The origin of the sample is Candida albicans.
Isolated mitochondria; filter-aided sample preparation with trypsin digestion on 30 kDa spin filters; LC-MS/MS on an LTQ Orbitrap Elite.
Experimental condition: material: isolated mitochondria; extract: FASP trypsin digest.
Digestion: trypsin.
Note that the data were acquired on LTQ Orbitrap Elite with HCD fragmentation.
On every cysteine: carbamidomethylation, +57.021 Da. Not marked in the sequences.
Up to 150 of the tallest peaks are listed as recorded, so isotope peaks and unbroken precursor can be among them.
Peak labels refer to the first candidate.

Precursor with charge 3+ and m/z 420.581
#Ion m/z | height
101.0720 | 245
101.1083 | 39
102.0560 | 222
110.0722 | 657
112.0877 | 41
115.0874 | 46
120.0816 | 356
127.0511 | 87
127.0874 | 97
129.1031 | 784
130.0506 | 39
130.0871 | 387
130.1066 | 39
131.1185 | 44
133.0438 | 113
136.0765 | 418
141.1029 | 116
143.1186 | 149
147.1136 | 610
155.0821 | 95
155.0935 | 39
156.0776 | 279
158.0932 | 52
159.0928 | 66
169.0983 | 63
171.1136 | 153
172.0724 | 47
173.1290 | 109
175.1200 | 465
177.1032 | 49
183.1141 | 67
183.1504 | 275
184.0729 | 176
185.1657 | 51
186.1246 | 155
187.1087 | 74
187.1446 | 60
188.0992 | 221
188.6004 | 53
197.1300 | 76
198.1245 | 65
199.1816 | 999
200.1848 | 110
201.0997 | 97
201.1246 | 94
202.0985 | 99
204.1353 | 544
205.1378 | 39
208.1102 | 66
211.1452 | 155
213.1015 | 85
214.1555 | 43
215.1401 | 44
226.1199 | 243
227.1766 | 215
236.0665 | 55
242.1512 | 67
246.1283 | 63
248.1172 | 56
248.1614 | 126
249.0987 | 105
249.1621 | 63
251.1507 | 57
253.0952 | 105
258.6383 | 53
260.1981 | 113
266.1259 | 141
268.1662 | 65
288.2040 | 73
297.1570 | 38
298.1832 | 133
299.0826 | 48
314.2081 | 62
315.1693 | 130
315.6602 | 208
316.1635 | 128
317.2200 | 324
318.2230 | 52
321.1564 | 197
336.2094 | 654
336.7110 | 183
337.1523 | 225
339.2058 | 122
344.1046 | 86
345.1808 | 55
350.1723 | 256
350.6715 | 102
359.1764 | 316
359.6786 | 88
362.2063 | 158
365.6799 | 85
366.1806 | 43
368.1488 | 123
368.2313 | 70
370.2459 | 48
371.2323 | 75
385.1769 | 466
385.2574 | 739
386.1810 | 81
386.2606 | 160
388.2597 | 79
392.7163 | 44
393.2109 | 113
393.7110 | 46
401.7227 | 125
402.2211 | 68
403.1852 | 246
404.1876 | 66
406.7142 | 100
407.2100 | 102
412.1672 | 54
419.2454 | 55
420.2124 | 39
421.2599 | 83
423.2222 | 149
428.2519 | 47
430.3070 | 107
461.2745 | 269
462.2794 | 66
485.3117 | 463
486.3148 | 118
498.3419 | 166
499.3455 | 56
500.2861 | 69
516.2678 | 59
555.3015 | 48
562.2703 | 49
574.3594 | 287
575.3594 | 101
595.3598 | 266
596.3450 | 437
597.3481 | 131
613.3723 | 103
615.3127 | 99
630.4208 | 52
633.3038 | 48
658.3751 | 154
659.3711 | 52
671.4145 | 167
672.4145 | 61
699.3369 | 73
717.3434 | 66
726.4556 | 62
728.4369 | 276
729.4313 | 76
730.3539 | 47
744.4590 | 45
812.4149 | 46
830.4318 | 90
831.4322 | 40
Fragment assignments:
- 147.1136: y1
- 204.1353: y2
- 317.2200: y3
- 430.3070: y4
- 630.4208: y6
- 744.4590: y7
- 266.1259: b2
- 403.1852: b3
- 202.0985: b3++
- 516.2678: b4
- 258.6383: b4++
- 315.6602: b5++
- 717.3434: b6
- 359.1764: b6++
- 830.4318: b7
- 129.1031: y1-H2O
- 130.0871: y1-NH3
- 186.1246: y2-H2O
- 187.1087: y2-NH3
- 726.4556: y7-H2O
- 248.1172: b2-H2O
- 249.0987: b2-NH3
- 385.1769: b3-H2O
- 699.3369: b6-H2O
- 350.1723: b6-H2O++
- 812.4149: b7-H2O
- 406.7142: b7-H2O++
- 407.2100: b7-NH3++
- 297.1570: int LNS-H2O
- 314.2081: int SLI
- 315.1693: int LNS
- 428.2519: int LNSL
- 101.0720: Q immonium
- 101.1083: K immonium
- 110.0722: H immonium
- 130.1066: y1-H2O isotope
- 205.1378: y2 isotope
- 316.1635: b5++ isotope
- 318.2230: y3 isotope
- 350.6715: b6-H2O++ isotope
- 359.6786: b6++ isotope
- 386.1810: b3-H2O isotope
- 404.1876: b3 isotope
- 831.4322: b7 isotope
Potential peptides:
- HQHLNSLILGK (0.99)
PTMs: none; Molecular formula: C56H94N18O15; Monoisotopic mass: 1258.7146 Da; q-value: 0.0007; Species: Candida albicans; Neutral mass: 1258.721 Da; Residues whose order the peaks leave open: H1-Q2